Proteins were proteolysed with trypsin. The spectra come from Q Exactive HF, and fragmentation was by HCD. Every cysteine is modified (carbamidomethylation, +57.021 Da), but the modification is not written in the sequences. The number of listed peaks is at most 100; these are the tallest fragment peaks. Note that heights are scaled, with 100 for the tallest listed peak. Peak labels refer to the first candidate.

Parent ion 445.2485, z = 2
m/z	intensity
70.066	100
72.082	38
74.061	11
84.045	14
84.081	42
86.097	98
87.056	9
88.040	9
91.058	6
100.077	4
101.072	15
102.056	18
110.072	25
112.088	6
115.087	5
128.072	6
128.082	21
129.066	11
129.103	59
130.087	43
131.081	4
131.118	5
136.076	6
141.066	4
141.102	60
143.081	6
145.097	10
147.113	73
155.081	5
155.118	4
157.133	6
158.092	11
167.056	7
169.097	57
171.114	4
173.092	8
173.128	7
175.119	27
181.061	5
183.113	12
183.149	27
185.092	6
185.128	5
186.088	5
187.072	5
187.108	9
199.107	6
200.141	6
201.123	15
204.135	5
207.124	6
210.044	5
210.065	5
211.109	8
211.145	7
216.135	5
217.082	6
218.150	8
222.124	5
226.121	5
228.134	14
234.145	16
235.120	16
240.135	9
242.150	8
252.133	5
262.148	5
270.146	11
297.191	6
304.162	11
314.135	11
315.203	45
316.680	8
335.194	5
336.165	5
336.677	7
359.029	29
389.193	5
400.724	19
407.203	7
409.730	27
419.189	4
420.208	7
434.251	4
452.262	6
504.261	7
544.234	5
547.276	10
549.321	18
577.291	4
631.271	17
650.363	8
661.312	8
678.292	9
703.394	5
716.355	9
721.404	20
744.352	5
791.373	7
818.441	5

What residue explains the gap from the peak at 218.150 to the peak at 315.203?
The residue mass of proline (P) is 97.053, which matches the gap of 97.053.

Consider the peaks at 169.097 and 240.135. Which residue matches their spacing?
The two peaks differ by 71.038; this matches alanine (A), residue mass 71.037.

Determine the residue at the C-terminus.
It is lysine (K).

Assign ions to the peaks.
* 147.113 = y1
* 218.150 = y2
* 315.203 = y3
* 452.262 = y4
* 650.363 = y6
* 721.404 = y7
* 409.730 = y8^2+
* 169.097 = b2
* 240.135 = b3
* 336.677 = b7^2+
* 129.103 = y1-H2O
* 130.087 = y1-NH3
* 200.141 = y2-H2O
* 201.123 = y2-NH3
* 297.191 = y3-H2O
* 434.251 = y4-H2O
* 316.680 = y6-H2O^2+
* 703.394 = y7-H2O
* 400.724 = y8-H2O^2+
* 222.124 = b3-H2O
* 141.102 = a2
* 252.133 = internal PAT-H2O
* 270.146 = internal PAT
* 336.165 = internal TPH
* 407.203 = internal ATPH
* 504.261 = internal PATPH
* 70.066 = imm. P
* 74.061 = imm. T
* 84.081 = imm. K-NH3
* 110.072 = imm. H

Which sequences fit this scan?
APATPHPAK
Conf.: high
Other possibilities: none

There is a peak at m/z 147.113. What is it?
That peak, m/z 147.113, is y1: the last residue (K), charge 1+.

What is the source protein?
Nucleolin homolog 1 (nucl-1, O45181, Caenorhabditis elegans), residues 355 to 363.

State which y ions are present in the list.
y1, y2, y3, y4, y6, y7 and y8.